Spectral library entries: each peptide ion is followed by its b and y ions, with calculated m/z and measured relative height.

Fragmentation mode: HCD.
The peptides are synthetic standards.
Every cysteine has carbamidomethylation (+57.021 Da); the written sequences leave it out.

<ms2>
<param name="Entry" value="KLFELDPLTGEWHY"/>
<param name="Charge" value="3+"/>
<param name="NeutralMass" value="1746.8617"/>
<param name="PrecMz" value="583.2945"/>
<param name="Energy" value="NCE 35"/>
<mz>1002.468 956.545 905.415 843.461 792.331 746.408 715.372 691.283 634.262 631.381 529.300 518.297 505.219 501.738 422.234 396.669 389.255 373.708 319.140 242.186 182.081</mz>
<i>4 14 6 19 72 100 1 39 6 23 1 14 31 5 9 5 5 3 61 5 11</i>
<ann>"y8" "b8" "y7" "b7" "y6" "b6" "b12^2" "y5" "y4" "b5" "b9^2" "b4" "y3" "y8^2" "b7^2" "y6^2" "b3" "b6^2" "y2" "b2" "y1"</ann>
</ms2>

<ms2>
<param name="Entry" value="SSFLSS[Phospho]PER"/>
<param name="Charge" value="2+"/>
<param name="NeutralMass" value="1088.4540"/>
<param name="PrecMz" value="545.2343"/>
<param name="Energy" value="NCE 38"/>
<mz>915.397 768.329 655.245 568.213 401.214 322.140 304.162 175.119 175.071</mz>
<i>6 23 23 7 75 13 6 100 30</i>
<ann>"y7" "y6" "y5" "y4" "y3" "b3" "y2" "y1" "b2"</ann>
</ms2>

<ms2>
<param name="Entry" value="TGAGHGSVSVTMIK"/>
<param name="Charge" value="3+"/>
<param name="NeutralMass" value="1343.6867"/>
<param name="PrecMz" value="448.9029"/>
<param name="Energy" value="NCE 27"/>
<mz>954.464 921.507 864.486 853.416 777.454 754.348 678.385 667.316 622.327 593.816 591.353 568.247 558.298 529.787 492.285 477.736 427.212 424.194 391.237 377.678 334.162 284.627 260.197 246.646 241.111 230.114 212.601 159.076 147.113</mz>
<i>2 19 6 5 6 8 34 6 100 32 13 10 11 20 38 2 3 2 10 3 1 3 18 2 2 1 3 21 19</i>
<ann>"b11" "y9" "y8" "b10" "y7" "b9" "y6" "b8" "y13^2" "y12^2" "y5" "b7" "y11^2" "y10^2" "y4" "b11^2" "b10^2" "b5" "y3" "b9^2" "b8^2" "b7^2" "y2" "y4^2" "b6^2" "b3" "b5^2" "b2" "y1"</ann>
</ms2>

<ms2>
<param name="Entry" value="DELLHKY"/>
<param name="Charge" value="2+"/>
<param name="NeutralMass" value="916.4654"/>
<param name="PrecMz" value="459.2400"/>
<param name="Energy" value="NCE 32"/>
<mz>802.446 736.399 673.403 608.304 560.319 471.245 447.235 401.727 358.161 337.205 310.176 280.663 245.077 182.081</mz>
<i>3 3 36 4 35 2 62 5 17 10 56 4 100 17</i>
<ann>"y6" "b6" "y5" "b5" "y4" "b4" "y3" "y6^2" "b3" "y5^2" "y2" "y4^2" "b2" "y1"</ann>
</ms2>

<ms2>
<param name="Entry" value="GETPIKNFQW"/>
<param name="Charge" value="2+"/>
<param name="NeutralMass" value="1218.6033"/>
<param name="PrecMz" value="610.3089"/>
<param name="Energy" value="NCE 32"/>
<mz>1033.547 1015.521 932.499 887.462 835.446 740.394 722.362 626.351 594.267 517.277 508.264 498.256 466.753 333.156 288.119 205.097 187.071</mz>
<i>6 15 49 15 12 11 40 2 3 6 4 4 51 9 30 74 100</i>
<ann>"y8" "b9" "y7" "b8" "y6" "b7" "y5" "b6" "y4" "y8^2" "b9^2" "b5" "y7^2" "y2" "b3" "y1" "b2"</ann>
</ms2>

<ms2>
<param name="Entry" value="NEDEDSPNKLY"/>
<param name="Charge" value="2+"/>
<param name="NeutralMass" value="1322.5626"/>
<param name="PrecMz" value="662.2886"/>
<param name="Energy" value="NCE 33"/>
<mz>1209.527 1142.496 1080.484 1029.412 965.457 901.317 836.415 787.274 721.388 690.221 634.356 603.189 537.303 515.210 488.162 423.260 359.120 317.682 295.165 244.093 182.081</mz>
<i>5 19 60 13 18 10 20 6 42 28 53 10 7 3 15 28 36 3 29 100 70</i>
<ann>"y10" "b10" "y9" "b9" "y8" "b8" "y7" "b7" "y6" "b6" "y5" "b5" "y4" "b9^2" "b4" "y3" "b3" "y5^2" "y2" "b2" "y1"</ann>
</ms2>

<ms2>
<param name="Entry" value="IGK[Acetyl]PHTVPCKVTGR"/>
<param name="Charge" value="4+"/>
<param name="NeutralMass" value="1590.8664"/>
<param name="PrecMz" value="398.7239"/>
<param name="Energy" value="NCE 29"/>
<mz>1017.551 916.503 817.435 775.446 720.382 626.335 577.809 560.352 509.279 493.601 432.257 417.892 409.221 385.541 360.695 341.218 333.188 280.679 232.140 216.632 175.119 171.113</mz>
<i>34 13 64 4 21 100 36 33 14 30 83 62 69 16 13 6 73 5 5 4 23 7</i>
<ann>"y9" "y8" "y7" "b7" "y6" "y11^2" "y10^2" "y5" "y9^2" "y13^3" "y4" "y11^3" "y7^2" "y10^3" "y6^2" "b3" "y3" "y5^2" "y2" "y4^2" "y1" "b2"</ann>
</ms2>

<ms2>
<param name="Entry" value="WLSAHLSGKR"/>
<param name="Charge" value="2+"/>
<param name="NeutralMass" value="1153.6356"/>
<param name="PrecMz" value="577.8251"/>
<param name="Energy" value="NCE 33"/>
<mz>980.531 968.564 855.480 852.436 795.415 768.448 708.383 697.410 595.299 560.352 484.785 458.240 447.267 428.243 387.203 384.727 360.235 349.209 303.214 300.171 175.119</mz>
<i>4 12 100 1 1 18 5 28 5 25 34 2 22 51 7 8 5 19 2 20 26</i>
<ann>"b9" "y9" "y8" "b8" "b7" "y7" "b6" "y6" "b5" "y5" "y9^2" "b4" "y4" "y8^2" "b3" "y7^2" "y3" "y6^2" "y2" "b2" "y1"</ann>
</ms2>